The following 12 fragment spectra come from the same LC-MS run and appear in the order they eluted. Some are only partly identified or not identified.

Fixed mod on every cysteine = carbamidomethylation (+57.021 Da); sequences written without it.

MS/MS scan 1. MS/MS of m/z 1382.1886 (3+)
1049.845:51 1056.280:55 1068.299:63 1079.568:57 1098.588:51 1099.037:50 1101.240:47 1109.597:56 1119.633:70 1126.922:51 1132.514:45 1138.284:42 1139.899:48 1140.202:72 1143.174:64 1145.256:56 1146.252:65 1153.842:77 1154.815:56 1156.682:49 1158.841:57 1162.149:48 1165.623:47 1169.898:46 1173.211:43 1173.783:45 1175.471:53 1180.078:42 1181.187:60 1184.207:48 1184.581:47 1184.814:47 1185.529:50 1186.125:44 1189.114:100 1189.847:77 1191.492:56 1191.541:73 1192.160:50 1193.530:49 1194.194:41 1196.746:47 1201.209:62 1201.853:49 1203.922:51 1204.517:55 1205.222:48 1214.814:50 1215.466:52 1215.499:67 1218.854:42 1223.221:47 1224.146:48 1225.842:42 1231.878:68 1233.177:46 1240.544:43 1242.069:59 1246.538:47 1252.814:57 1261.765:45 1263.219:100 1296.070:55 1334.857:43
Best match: no peptide assigned

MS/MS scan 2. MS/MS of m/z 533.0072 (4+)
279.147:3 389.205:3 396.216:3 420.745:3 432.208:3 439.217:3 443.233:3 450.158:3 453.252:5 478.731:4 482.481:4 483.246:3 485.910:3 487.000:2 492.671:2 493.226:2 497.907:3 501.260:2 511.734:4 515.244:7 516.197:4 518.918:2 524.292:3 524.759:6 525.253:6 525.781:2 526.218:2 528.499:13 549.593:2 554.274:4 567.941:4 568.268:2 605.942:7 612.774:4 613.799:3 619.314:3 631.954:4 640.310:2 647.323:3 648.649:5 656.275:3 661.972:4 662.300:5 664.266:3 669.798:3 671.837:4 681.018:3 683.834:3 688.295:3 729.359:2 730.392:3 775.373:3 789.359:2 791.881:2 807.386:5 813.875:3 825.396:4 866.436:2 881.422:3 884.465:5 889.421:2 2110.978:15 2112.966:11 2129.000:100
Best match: no confident match

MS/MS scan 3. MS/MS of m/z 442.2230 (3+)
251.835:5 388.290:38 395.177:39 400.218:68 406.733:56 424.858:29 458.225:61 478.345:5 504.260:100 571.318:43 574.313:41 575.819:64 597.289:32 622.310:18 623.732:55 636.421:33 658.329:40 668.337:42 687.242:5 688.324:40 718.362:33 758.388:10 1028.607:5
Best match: unidentified

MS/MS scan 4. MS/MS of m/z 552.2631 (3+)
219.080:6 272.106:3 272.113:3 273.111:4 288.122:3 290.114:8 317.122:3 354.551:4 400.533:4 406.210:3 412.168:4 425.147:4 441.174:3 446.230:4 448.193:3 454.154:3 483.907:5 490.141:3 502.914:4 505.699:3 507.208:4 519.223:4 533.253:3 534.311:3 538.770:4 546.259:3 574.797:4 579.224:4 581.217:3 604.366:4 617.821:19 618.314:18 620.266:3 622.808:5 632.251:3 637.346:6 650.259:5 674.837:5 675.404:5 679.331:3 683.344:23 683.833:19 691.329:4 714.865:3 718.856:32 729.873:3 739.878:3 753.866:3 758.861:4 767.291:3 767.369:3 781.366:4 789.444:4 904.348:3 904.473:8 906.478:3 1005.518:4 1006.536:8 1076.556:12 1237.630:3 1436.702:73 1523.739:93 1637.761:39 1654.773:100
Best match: no peptide assigned

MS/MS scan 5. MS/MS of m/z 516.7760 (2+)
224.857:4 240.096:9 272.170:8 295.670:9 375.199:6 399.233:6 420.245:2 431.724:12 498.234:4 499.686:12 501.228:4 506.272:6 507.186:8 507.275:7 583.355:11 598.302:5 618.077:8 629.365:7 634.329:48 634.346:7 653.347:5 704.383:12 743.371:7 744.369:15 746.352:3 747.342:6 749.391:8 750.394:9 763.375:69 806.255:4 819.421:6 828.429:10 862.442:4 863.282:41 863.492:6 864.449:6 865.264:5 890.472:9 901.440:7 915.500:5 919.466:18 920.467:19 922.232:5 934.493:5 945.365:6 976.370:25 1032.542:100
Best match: LGVEQSFPR
Est. probability: 95%
Peak annotations: {"272.170": "y2+", "431.724": "y7++", "506.272": "y4+", "634.329": "y5+", "743.371": "b7-H2O+", "746.352": "y6-NH3+", "763.375": "y6+", "862.442": "y7+", "901.440": "y8-H2O+", "919.466": "y8+", "920.467": "y8+ iso1", "1032.542": "p+"}

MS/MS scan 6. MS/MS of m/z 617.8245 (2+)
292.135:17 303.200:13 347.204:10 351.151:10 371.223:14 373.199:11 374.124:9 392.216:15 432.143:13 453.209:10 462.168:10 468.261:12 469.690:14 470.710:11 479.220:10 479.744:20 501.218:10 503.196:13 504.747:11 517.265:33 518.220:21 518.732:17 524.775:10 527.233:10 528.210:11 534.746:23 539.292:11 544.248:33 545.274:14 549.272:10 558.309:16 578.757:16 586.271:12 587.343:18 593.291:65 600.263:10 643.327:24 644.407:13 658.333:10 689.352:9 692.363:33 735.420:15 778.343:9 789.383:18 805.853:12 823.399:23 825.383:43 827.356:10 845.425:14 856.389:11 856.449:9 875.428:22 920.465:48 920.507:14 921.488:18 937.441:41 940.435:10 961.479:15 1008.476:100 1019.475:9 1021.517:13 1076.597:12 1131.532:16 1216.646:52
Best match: ASGVEGFVQGVGK
Est. probability: 30%
Could also be: none of these, 70%
Peak annotations: {"303.200": "y3+", "587.343": "y6+", "875.428": "b9+"}
Another precursor seems to contribute: NIANMVPAYDK/2 at m/z 618.31, with y5+ 593.291, b6+ 643.327, y6+ 692.363, y7+ 823.399, y8+ 937.441, y9+ 1008.476

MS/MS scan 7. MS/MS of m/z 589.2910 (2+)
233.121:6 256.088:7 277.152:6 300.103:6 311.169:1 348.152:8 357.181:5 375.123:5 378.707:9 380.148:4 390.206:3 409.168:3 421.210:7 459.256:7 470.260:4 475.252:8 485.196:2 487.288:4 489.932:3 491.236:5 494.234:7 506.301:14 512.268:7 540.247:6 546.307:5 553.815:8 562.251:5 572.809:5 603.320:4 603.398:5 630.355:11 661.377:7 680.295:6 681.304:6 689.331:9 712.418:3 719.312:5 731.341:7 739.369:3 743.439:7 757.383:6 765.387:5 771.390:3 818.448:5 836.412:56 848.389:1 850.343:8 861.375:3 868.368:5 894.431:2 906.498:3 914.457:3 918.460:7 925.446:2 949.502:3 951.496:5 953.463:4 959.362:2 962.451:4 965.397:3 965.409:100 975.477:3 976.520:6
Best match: VIPGMGEFGDR
Est. probability: 35%
Could also be: none of these, 65%
Peak annotations: {"494.234": "y4+", "680.295": "y6+", "850.343": "y8-H2O+", "868.368": "y8+", "965.409": "y9+"}

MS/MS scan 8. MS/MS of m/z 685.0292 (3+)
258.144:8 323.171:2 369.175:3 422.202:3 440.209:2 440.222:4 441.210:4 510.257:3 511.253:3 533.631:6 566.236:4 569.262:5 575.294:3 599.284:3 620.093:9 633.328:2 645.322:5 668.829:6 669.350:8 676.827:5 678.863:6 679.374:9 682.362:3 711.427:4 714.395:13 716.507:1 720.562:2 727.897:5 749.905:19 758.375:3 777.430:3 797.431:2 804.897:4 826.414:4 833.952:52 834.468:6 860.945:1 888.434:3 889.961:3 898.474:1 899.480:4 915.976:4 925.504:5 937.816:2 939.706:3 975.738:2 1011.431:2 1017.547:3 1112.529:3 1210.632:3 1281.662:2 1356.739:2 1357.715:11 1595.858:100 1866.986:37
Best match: none found

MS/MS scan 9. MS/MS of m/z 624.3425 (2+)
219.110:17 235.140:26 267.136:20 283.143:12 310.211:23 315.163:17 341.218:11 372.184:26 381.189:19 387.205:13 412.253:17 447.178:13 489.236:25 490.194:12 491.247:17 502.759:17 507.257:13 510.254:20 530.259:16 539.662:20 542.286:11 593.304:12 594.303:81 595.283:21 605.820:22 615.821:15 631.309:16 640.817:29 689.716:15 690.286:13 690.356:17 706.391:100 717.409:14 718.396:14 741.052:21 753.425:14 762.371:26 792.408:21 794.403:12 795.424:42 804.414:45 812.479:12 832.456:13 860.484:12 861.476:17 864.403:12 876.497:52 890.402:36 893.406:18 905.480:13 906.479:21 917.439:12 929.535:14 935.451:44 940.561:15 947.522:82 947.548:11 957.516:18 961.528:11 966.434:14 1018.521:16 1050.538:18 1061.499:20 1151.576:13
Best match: NSVAGILSPAYR
Est. probability: 55%
Could also be: none of these, 45%
Peak annotations: {"283.143": "b3-H2O+", "315.163": "int. SVAG", "341.218": "int. VAGI", "372.184": "b4+", "489.236": "y4-NH3+", "542.286": "b6+", "593.304": "y5+", "615.821": "p-NH3++", "706.391": "y6+", "876.497": "y8+", "929.535": "y9-H2O+", "947.522": "y9+"}

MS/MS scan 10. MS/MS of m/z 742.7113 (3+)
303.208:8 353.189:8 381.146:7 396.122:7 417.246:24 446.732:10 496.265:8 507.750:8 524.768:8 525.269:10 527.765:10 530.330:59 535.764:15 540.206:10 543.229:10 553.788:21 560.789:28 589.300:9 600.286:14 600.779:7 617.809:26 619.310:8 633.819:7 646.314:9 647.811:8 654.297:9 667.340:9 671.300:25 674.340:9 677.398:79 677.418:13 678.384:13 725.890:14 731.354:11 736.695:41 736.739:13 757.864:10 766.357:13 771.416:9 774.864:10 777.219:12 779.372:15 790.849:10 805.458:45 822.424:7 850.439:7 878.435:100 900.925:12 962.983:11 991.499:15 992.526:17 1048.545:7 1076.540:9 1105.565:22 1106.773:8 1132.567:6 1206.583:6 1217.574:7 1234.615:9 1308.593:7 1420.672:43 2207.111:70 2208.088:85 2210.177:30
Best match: LKSVWGFSSNENAQASPYIK
Est. probability: 55%
Could also be: none of these, 45%
Peak annotations: {"496.265": "y9++", "553.788": "b10++", "560.789": "y10++", "617.809": "y11++", "678.384": "y6+", "766.357": "b14-NH3++", "992.526": "b9+", "1234.615": "y11+", "1420.672": "b13+"}

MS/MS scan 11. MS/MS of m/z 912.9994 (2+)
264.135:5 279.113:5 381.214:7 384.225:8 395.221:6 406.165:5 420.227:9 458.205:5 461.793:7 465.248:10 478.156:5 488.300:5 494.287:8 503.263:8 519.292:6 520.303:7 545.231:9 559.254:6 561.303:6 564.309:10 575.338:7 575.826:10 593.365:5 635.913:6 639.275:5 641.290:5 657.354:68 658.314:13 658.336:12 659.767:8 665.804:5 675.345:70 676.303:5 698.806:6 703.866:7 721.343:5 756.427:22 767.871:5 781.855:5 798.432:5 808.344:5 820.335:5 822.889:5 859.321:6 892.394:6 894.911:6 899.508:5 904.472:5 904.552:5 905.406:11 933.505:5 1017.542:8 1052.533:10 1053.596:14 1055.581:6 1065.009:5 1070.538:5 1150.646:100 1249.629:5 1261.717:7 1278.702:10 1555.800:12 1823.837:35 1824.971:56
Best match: no reliable match

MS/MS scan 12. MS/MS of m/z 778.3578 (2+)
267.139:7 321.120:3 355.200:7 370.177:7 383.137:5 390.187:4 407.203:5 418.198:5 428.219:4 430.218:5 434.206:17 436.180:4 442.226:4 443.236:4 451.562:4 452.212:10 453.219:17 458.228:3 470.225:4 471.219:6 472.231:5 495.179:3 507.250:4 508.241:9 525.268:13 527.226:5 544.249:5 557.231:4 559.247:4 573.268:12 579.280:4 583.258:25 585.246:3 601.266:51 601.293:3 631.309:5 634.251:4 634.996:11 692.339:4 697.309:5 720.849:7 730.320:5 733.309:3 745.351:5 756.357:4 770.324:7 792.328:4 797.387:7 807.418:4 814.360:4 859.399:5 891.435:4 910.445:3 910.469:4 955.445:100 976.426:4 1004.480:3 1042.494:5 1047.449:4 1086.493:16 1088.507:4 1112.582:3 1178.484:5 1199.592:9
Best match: unassigned

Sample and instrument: This sample is of Nicotiana benthamiana origin. Sample details: material: leaf; treatment: TurboID-EYFP-p14 (bait); extract: streptavidin enrichment of biotinylated proteins; dose: 200 µM biotin; time: 40 h post-infiltration plus 6 h biotin; method: timsTOF Pro 2, DDA. Enzyme used for proteolysis: trypsin.